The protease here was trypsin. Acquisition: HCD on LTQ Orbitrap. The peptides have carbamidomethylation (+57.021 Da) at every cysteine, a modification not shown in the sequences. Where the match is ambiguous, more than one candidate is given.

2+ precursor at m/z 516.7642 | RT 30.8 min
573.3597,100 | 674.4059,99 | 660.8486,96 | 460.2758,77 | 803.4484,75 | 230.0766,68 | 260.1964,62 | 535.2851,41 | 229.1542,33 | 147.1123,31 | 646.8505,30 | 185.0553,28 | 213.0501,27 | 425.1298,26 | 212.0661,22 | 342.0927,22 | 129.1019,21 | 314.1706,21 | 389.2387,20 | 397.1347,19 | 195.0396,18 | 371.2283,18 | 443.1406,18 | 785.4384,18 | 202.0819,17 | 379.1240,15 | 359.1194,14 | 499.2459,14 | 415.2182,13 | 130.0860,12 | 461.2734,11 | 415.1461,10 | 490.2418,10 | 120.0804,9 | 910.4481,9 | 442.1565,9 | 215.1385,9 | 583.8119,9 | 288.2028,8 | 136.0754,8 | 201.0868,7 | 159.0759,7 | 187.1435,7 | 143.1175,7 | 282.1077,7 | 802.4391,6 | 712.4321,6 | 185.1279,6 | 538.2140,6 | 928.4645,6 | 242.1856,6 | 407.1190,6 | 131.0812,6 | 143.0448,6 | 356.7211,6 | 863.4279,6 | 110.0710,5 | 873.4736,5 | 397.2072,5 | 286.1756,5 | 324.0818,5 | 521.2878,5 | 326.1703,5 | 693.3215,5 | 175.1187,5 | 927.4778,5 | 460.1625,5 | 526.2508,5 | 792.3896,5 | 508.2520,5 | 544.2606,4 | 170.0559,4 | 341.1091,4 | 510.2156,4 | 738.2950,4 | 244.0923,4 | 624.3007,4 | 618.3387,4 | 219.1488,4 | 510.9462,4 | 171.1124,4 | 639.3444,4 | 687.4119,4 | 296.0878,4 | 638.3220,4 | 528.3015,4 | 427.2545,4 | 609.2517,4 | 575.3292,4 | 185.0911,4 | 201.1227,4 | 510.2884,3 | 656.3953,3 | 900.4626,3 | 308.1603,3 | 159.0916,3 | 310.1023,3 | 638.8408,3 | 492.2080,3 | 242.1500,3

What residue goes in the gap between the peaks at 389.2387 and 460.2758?
Gap 71.0371: alanine (A), residue mass 71.0371.

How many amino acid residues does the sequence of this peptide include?
Number of residues: 9.

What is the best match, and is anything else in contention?
DNETLAELK
P(correct): 99%

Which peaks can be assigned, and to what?
129.1019 [y1-H2O], 130.0860 [y1-NH3], 147.1123 [y1], 185.1279 [int. LA], 187.1435 [int. TL-CO], 201.0868 [int. AE], 202.0819 [a2], 212.0661 [b2-H2O], 213.0501 [b2-NH3], 215.1385 [int. TL], 230.0766 [b2], 242.1856 [y2-H2O], 244.0923 [int. NE], 260.1964 [y2], 286.1756 [int. TLA], 314.1706 [int. LAE], 341.1091 [b3-H2O], 342.0927 [b3-NH3], 359.1194 [b3], 371.2283 [y3-H2O], 389.2387 [y3], 415.2182 [int. ETLA], 427.2545 [int. LAEL], 442.1565 [b4-H2O], 443.1406 [b4-NH3], 460.1625 [b4], 460.2758 [y4], 508.2520 [prec-NH3^2], 573.3597 [y5], 656.3953 [y6-H2O], 674.4059 [y6], 785.4384 [y7-H2O], 803.4484 [y7], 900.4626 [y8-NH3]

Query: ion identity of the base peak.
The m/z 573.3597 peak is y5, meaning the last 5 residues (LAELK), charge 1+.

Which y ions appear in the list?
y1, y2, y3, y4, y5, y6 and y7.